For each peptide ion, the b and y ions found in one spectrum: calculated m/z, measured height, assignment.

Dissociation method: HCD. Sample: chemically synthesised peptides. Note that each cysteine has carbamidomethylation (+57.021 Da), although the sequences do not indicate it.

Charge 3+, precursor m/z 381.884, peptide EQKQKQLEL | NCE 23
* 132.102 100 <y1>
* 258.108 5 <b2>
* 261.145 4 <y2>
* 385.711 5 <b6^2>
* 442.253 15 <b7^2>
* 443.771 6 <y7^2>
* 506.775 16 <b8^2>
* 507.801 2 <y8^2>
* 514.262 4 <b4>
* 630.382 1 <y5>
* 642.357 2 <b5>
* 770.416 2 <b6>

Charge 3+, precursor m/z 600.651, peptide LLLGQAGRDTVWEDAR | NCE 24
* 227.175 36 <b2>
* 246.156 11 <y2>
* 338.656 4 <y5^2>
* 340.259 3 <b3>
* 361.183 1 <y3>
* 490.226 3 <y4>
* 513.291 3 <b10^2>
* 602.789 5 <y10^2>
* 638.307 8 <y11^2>
* 676.305 10 <y5>
* 702.337 6 <y12^2>
* 730.847 46 <y13^2>
* 775.373 1 <y6>
* 787.390 100 <y14^2>
* 843.932 9 <y15^2>
* 1124.642 2 <b11>

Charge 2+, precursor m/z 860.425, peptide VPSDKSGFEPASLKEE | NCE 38
* 148.060 74 <y1>
* 197.128 41 <b2>
* 277.103 15 <y2>
* 284.160 11 <b3>
* 399.187 20 <b4>
* 405.198 100 <y3>
* 518.282 19 <y4>
* 522.753 7 <b10^2>
* 527.282 19 <b5>
* 558.272 7 <b11^2>
* 601.788 6 <b12^2>
* 605.314 19 <y5>
* 614.314 13 <b6>
* 671.336 7 <b7>
* 762.365 6 <y14^2>
* 773.404 50 <y7>
* 786.899 6 <b15^2>
* 810.891 6 <y15^2>
* 818.404 13 <b8>
* 902.447 7 <y8>
* 947.447 33 <b9>
* 1106.536 7 <y10>
* 1115.537 9 <b11>
* 1193.568 11 <y11>
* 1202.569 7 <b12>
* 1321.663 7 <y12>
* 1523.722 6 <y14>

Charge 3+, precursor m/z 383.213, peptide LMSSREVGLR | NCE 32
* 175.119 23 <y1>
* 245.132 2 <b2>
* 345.224 8 <y3>
* 365.222 2 <y6^2>
* 408.738 6 <y7^2>
* 444.293 9 <y4>
* 452.254 100 <y8^2>
* 517.774 82 <y9^2>
* 573.336 11 <y5>
* 860.429 3 <b8>

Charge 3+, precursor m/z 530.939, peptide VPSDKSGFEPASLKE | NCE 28
* 148.060 12 <y1>
* 197.128 10 <b2>
* 276.155 15 <y2>
* 322.684 55 <y6^2>
* 389.239 3 <y3>
* 460.740 3 <y8^2>
* 474.227 12 <b9^2>
* 476.271 10 <y4>
* 547.309 8 <y5>
* 596.814 5 <y11^2>
* 601.788 3 <b12^2>
* 644.361 58 <y6>
* 654.328 8 <y12^2>
* 658.330 3 <b13^2>
* 697.844 55 <y13^2>
* 746.370 100 <y14^2>
* 773.404 5 <y7>
* 947.447 10 <b9>
* 977.494 3 <y9>
* 1064.526 5 <y10>

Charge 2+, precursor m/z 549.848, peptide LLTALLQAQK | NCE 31
* 147.113 26 <y1>
* 227.175 44 <b2>
* 328.223 9 <b3>
* 346.208 17 <y3>
* 399.260 14 <b4>
* 474.267 11 <y4>
* 587.351 28 <y5>
* 700.435 34 <y6>
* 771.472 25 <y7>
* 872.520 100 <y8>
* 985.604 12 <y9>

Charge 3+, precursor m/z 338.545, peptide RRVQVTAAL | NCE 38
* 132.102 100 <y1>
* 157.108 14 <b2^2>
* 203.139 13 <y2>
* 206.643 8 <b3^2>
* 270.672 59 <b4^2>
* 313.210 7 <b2>
* 320.206 17 <b5^2>
* 370.730 93 <b6^2>
* 406.248 22 <b7^2>
* 412.278 17 <b3>
* 540.336 11 <b4>
* 639.405 7 <b5>
* 740.453 15 <b6>
* 811.490 9 <b7>

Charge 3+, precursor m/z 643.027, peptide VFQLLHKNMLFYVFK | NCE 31
* 147.113 37 <y1>
* 197.128 2 <y3^2>
* 247.144 48 <b2>
* 294.181 61 <y2>
* 375.203 28 <b3>
* 393.250 18 <y3>
* 488.287 4 <b4>
* 490.787 12 <b8^2>
* 556.313 30 <y4>
* 595.326 16 <y9^2>
* 601.371 4 <b5>
* 612.850 7 <b10^2>
* 663.855 48 <y10^2>
* 686.384 7 <b11^2>
* 703.381 42 <y5>
* 720.397 34 <y11^2>
* 738.430 4 <b6>
* 767.916 18 <b12^2>
* 776.939 58 <y12^2>
* 816.465 27 <y6>
* 817.450 16 <b13^2>
* 840.968 92 <y13^2>
* 914.503 100 <y14^2>
* 947.506 14 <y7>
* 1061.549 28 <y8>
* 1189.644 22 <y9>
* 1326.703 11 <y10>
* 1439.787 2 <y11>

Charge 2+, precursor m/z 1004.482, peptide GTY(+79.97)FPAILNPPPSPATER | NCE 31
* 175.119 2 <y1>
* 402.106 10 <b3>
* 476.246 4 <y4>
* 549.174 6 <b4>
* 573.299 5 <y5>
* 646.227 2 <b5>
* 717.264 8 <b6>
* 730.399 3 <y14^2>
* 757.384 4 <y7>
* 830.348 10 <b7>
* 854.437 14 <y8>
* 943.432 5 <b8>
* 951.489 100 <y9>
* 1057.475 4 <b9>
* 1065.532 29 <y10>
* 1178.616 24 <y11>
* 1291.700 7 <y12>
* 1362.738 3 <y13>
* 1459.790 10 <y14>

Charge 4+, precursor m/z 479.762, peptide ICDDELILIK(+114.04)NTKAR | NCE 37
* 175.119 27 <y1>
* 246.156 17 <y2>
* 274.122 22 <b2>
* 295.174 3 <y5^2>
* 374.251 14 <y3>
* 389.149 10 <b3>
* 416.243 56 <y6^2>
* 472.785 81 <y7^2>
* 475.299 27 <y4>
* 504.176 22 <b4>
* 529.327 64 <y8^2>
* 585.870 10 <y9^2>
* 589.342 84 <y5>
* 633.218 44 <b5>
* 642.411 2 <y10^2>
* 746.303 12 <b6>
* 831.480 100 <y6>
* 944.564 30 <y7>
* 1057.648 11 <y8>

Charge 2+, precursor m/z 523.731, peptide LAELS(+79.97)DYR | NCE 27
* 175.119 39 <y1>
* 185.128 100 <b2>
* 314.171 43 <b3>
* 338.182 59 <y2>
* 453.209 15 <y3>
* 620.208 41 <y4>
* 733.292 21 <y5>
* 862.334 38 <y6>
* 933.371 58 <y7>